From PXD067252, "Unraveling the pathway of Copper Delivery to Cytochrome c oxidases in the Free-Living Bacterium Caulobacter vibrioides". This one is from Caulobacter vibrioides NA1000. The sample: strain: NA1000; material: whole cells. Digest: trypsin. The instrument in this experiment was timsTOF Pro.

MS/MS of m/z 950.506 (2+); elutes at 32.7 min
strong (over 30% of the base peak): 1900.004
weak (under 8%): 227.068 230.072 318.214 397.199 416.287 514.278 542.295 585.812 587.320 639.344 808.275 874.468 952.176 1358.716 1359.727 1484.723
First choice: ALDGGKPSTSLAAAEDVVAK
ID confidence: 60%
Runners-up: something else (confidence 40%)
Labelled peaks:
* 416.29 = y4
* 514.28 = b11²⁺
* 542.30 = b6
* 639.34 = b7
* 1358.72 = y14
* 1359.73 = y14 13C
* 1484.72 = b16
* 1900.00 = parent